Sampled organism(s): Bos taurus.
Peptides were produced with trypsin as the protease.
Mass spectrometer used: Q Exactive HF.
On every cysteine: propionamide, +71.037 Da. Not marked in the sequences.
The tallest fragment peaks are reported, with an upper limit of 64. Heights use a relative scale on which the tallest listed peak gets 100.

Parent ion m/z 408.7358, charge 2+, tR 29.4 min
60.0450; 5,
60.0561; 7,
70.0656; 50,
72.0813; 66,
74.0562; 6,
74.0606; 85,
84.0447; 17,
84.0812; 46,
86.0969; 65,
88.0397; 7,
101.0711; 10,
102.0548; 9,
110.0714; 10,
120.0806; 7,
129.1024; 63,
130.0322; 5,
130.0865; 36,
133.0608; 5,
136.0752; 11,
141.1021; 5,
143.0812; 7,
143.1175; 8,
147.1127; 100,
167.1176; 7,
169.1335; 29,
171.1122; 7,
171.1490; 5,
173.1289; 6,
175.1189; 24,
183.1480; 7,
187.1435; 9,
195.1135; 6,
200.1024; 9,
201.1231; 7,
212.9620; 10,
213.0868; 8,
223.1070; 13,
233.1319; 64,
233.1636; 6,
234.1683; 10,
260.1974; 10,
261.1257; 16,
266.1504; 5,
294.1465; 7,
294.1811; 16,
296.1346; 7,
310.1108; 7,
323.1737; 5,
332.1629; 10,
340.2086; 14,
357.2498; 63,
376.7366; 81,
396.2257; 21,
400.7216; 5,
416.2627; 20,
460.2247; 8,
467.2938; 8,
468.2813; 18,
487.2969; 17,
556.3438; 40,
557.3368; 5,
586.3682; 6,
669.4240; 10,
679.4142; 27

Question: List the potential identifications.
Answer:
#1 M(ox)LAQPLK | 99%

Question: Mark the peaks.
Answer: 147.1127 y1 +K; 260.1974 y2 +L; 357.2498 y3 +P; 556.3438 y5 +AQ; 669.4240 y6 +L; 261.1257 b2 +M(ox)L; 332.1629 b3 +A; 460.2247 b4 +Q; 129.1024 y1-H2O; 130.0865 y1-NH3; 467.2938 y4-H2O; 468.2813 y4-NH3; 396.2257 b4-CH4SO; 233.1319 a2; 376.7366 parent-CH4SO 2+; 70.0656 immonium P; 84.0447 immonium Q-NH3; 84.0812 immonium K-NH3; 86.0969 immonium L/I; 101.0711 immonium Q

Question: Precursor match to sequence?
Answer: m/z calculated: 408.7360. Resulting error: -0.6 ppm.

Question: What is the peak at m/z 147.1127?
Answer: You are looking at y1 at m/z 147.1127, which corresponds to the last residue (K), charge 1+.

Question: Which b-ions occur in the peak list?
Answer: b2, b3 and b4.